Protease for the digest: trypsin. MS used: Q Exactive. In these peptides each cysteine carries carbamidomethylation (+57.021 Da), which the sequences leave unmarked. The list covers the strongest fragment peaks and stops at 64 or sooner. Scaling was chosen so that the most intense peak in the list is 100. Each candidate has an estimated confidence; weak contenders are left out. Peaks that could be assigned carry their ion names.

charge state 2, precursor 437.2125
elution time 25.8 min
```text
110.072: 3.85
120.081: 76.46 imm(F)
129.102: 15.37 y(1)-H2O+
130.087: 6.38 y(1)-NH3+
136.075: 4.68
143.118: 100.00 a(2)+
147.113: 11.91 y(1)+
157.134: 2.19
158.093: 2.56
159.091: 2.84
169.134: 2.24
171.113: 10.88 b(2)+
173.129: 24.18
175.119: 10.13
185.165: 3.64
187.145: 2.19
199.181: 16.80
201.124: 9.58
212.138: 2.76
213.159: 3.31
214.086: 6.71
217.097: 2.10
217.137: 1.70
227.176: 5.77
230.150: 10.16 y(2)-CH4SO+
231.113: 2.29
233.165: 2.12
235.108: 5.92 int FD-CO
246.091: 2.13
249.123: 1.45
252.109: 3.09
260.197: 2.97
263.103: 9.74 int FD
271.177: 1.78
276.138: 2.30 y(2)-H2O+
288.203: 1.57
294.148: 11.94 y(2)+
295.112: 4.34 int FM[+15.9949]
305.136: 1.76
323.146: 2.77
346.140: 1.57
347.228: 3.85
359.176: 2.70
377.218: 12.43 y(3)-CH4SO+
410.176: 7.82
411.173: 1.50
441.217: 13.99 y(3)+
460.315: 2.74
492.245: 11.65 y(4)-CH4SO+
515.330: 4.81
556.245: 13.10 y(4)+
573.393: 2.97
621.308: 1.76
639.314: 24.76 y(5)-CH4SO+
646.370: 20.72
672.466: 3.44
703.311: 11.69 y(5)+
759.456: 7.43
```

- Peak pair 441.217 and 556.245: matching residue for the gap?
  Subtraction gives 115.028, which matches the residue mass of aspartate (D) (115.027).

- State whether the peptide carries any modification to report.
  Yes, namely oxidation on M6.

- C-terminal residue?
  Residue: lysine (K).

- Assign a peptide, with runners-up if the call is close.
  GLFDFM[+15.9949]K
Est. probability: 0.98

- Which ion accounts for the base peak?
  m/z 143.118 represents a(2)+, namely the first 2 residues (GL), charge 1+, minus CO.

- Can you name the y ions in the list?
  y1, y2, y3, y4 and y5.

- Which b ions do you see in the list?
  b2.

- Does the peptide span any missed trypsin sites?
  Zero missed sites.